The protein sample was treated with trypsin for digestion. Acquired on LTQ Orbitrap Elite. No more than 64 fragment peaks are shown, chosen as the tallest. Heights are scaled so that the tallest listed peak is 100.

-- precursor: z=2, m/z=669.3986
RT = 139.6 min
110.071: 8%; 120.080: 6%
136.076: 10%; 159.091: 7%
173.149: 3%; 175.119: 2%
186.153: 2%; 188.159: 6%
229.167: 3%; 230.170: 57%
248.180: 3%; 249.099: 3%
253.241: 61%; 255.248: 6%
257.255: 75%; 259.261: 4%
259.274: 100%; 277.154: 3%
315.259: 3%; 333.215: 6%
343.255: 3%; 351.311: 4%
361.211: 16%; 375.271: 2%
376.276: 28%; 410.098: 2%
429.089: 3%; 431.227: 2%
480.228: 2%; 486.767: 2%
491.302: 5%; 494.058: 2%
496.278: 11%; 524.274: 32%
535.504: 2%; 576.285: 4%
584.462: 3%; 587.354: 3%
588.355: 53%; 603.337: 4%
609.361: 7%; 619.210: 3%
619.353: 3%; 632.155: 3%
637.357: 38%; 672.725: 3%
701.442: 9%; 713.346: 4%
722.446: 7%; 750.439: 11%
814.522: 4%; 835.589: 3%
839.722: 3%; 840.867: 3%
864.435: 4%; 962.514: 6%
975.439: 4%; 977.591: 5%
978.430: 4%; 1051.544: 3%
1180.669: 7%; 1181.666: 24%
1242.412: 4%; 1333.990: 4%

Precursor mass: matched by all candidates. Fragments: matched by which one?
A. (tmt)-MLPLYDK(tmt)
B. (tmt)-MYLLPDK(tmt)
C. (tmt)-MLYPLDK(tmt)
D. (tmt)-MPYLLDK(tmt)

B fits best. Matched b and y fragment ions: 5 for A, 11 for B, 7 for C and 5 for D.

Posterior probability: 99%
Ion assignments: 136.076 imm Y; 230.170 tag ion; 333.215 a1; 361.211 b1; 376.276 y1; 491.302 y2; 496.278 a2; 524.274 b2; 588.355 y3; 609.361 a3; 619.353 b3-18; 637.357 b3; 701.442 y4; 722.446 a4; 750.439 b4; 814.522 y5; 962.514 b6; 977.591 y6